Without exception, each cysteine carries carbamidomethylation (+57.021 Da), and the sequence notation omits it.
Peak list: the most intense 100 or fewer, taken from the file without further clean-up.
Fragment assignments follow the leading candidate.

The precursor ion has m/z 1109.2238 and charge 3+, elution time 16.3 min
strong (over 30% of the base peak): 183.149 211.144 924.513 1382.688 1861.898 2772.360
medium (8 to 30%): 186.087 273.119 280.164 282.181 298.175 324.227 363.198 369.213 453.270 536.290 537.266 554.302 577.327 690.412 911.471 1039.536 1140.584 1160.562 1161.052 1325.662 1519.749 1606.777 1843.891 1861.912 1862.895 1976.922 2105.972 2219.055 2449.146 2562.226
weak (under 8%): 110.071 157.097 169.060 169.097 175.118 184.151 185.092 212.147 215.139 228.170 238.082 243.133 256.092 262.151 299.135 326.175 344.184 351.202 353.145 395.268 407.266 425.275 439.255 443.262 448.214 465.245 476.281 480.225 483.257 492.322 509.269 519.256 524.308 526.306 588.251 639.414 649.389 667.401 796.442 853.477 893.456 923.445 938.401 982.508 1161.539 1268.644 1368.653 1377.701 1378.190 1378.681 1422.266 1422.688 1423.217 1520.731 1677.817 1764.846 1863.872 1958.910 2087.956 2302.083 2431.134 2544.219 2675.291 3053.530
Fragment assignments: 110.071 imm(H), 157.097 int. SP-CO, 169.060 b2-NH3, 169.097 int. AP, 175.118 y1, 183.149 int. PL-CO, 184.151 int. PL-CO isotope, 185.092 int. SP, 186.087 b2, 211.144 int. PL, 212.147 int. PL isotope, 215.139 int. TL, 243.133 int. LE, 256.092 b3-NH3, 262.151 y2, 273.119 b3, 280.164 y5-H2O++, 282.181 int. PLA, 298.175 int. SPL, 324.227 int. PLL, 353.145 b4-NH3, 363.198 y3, 369.213 int. SPLA, 453.270 int. PLLE, 465.245 b5-H2O, 476.281 y4, 483.257 b5, 537.266 b6-NH3, 577.327 y5, 667.401 int. PLLETL, 690.412 y6, 853.477 y7, 924.513 y8, 1039.536 y9, 1140.584 y10, 1160.562 y22++, 1268.644 y11, 1325.662 y12, 1382.688 y13, 1519.749 y14, 1606.777 y15, 1677.817 y16, 1764.846 y17, 1843.891 y18-H2O, 1861.898 y18, 1862.895 y18 isotope, 1958.910 y19-H2O, 1976.922 y19, 2087.956 y20-H2O, 2105.972 y20, 2219.055 y21, 2302.083 y22-H2O, 2431.134 y23-H2O, 2449.146 y23, 2544.219 y24-H2O, 2562.226 y24, 2675.291 y25, 2772.360 y26, 3053.530 y29
ID: GQSPLAPLLETLEDPSASHGGQTDAYLTLTSR
Confidence: confident, 99%
Formula: C143H229N39O52
Calculated mass: 3324.6474 Da
Precursor error: +0.7 ppm
Matched intensity: 79%
Bonds covered: 29 of 31
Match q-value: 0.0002
Neutral mass: 3324.650 Da
Order taken from the database: G1-Q2, P4-L5

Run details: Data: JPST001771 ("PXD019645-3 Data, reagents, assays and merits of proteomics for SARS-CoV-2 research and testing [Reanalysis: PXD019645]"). Recorded for this sample: material: cells. Digestion: trypsin. The mass spectrometer was Orbitrap Fusion Lumos.